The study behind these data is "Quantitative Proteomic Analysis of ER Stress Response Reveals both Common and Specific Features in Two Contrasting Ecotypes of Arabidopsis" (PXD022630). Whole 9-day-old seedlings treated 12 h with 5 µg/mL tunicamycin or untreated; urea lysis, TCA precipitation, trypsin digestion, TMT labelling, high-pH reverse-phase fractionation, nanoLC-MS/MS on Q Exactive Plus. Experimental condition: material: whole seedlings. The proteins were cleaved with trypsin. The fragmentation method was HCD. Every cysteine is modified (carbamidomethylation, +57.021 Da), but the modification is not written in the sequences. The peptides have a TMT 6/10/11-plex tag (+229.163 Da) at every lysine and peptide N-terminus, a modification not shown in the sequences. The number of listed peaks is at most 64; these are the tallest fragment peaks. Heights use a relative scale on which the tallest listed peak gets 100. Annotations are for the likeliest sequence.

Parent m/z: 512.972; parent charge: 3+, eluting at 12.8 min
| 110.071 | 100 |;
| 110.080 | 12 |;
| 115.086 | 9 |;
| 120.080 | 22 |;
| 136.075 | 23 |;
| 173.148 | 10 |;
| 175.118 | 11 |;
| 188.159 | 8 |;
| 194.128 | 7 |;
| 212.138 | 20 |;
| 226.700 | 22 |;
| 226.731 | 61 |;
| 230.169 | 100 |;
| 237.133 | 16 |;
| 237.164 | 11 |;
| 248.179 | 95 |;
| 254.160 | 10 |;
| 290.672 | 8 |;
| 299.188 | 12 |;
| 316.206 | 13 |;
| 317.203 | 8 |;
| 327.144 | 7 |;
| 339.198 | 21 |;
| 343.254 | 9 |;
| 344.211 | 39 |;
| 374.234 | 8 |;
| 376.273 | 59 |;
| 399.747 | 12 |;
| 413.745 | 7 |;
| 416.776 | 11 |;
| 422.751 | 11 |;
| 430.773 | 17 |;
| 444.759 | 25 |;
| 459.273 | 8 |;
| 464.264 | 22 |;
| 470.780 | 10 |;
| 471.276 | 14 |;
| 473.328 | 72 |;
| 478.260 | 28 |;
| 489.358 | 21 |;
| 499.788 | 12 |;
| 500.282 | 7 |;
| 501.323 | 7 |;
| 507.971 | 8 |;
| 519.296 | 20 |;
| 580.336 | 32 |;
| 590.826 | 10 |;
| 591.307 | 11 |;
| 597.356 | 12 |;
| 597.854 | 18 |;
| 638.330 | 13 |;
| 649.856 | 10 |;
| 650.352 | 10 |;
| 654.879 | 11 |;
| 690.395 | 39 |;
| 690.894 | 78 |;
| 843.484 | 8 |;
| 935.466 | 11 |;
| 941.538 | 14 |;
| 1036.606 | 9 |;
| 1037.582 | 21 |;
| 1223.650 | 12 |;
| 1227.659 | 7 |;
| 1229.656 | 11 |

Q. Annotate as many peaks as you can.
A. 376.273 = y1; 473.328 = y2; 237.164 = y2++; 843.484 = y5; 470.780 = y6++; 344.211 = b1; 597.356 = b3; 299.188 = b3++; 413.745 = y5-NH3++; 580.336 = b3-NH3; 290.672 = b3-NH3++; 339.198 = b4-NH3++; 316.206 = a1; 230.169 = whole tag

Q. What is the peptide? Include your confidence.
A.
- NPRPPCIPK	99%

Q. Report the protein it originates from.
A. soluble epoxide hydrolase (At4g02340, A0A178V3C7), residues 181 to 189 (not unique: other genes encoding it, 1).

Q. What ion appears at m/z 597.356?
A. m/z 597.356 corresponds to b3, i.e. the first 3 residues (NPR), charge 1+.

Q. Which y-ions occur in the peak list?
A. y1, y2, y5 and y6.